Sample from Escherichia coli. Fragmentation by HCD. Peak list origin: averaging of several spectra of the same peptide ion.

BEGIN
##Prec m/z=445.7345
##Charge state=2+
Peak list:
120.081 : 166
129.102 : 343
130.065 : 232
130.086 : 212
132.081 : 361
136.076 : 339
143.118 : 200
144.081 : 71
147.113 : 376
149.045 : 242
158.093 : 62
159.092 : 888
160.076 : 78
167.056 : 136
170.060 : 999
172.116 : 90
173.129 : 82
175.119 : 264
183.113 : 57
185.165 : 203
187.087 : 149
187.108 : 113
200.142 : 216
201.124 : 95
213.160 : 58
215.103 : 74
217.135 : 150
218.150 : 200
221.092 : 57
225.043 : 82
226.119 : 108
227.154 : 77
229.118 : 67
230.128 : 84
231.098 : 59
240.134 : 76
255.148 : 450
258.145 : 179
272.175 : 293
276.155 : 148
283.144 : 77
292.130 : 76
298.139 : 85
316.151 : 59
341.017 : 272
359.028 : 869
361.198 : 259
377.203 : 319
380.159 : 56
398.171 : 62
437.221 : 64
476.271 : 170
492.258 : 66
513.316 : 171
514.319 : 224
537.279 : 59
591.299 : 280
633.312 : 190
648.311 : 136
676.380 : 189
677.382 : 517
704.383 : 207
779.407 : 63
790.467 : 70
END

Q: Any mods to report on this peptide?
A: The answer is no.

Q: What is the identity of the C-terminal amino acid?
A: K (lysine).

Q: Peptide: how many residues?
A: Its length is 7 residues.

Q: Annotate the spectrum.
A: 147.113 y1 +K, 276.155 y2 +E, 377.203 y3 +T, 476.271 y4 +V, 591.299 y5 +D, 704.383 y6 +L, 129.102 y1-H2O, 130.086 y1-NH3, 258.145 y2-H2O, 230.128 y4-NH3++, 272.175 a2, 437.221 parent-NH3++, 298.139 int DVT-H2O, 316.151 int DVT, 159.092 imm. W

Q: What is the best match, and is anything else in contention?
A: WLDVTEK
Assignment confidence: 0.99